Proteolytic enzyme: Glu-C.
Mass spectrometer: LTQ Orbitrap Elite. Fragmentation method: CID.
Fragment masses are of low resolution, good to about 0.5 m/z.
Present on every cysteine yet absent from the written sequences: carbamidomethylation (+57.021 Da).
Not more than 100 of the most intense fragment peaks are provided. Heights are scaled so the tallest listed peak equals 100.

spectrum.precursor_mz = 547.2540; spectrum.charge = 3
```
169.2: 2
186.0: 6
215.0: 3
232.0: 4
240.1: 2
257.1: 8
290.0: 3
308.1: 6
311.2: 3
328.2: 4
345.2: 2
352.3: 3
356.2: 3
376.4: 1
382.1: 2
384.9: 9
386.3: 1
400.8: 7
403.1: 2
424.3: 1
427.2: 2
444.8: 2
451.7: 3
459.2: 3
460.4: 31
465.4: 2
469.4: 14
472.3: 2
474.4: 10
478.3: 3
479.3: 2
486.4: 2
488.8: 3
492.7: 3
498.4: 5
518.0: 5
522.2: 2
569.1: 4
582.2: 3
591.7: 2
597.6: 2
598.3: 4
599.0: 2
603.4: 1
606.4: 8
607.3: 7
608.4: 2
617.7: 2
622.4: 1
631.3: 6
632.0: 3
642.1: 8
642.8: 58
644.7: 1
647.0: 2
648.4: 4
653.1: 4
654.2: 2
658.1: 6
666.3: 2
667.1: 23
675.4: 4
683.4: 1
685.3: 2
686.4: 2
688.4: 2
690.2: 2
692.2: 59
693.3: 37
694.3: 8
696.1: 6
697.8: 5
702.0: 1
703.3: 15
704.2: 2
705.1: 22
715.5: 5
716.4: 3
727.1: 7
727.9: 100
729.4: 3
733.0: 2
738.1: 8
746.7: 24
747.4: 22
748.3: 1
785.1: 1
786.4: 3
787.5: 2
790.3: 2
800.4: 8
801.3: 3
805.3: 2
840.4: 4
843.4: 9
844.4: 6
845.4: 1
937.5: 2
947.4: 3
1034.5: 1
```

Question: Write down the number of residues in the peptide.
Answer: 14 residues.

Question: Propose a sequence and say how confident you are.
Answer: ACLKDDPFSKVACE
Estimated confidence: almost certain, 99%

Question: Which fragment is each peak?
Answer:
- 290.0: y2-H2O
- 308.1: y2
- 345.2: b3
- 400.8: b7++
- 460.4: y8-H2O++
- 469.4: y8++
- 474.4: b8++
- 478.3: y4
- 606.4: y5
- 631.3: b11++
- 648.4: y11++
- 667.1: b12++
- 693.3: y6
- 694.3: y6 13C
- 703.3: b6
- 704.2: b6 13C
- 705.1: y12++
- 746.7: b13++
- 800.4: b7
- 801.3: b7 13C
- 840.4: y7
- 937.5: y8
- 947.4: b8

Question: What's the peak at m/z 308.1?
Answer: Identity of m/z 308.1: y2 - the last 2 residues (CE), charge 1+.

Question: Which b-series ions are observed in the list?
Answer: b3, b6, b7, b8, b11, b12 and b13.

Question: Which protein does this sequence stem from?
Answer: S-adenosylmethionine synthase (sam1, O60198), residues 31 to 44.

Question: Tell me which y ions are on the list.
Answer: y2, y4, y5, y6, y7, y8, y11 and y12.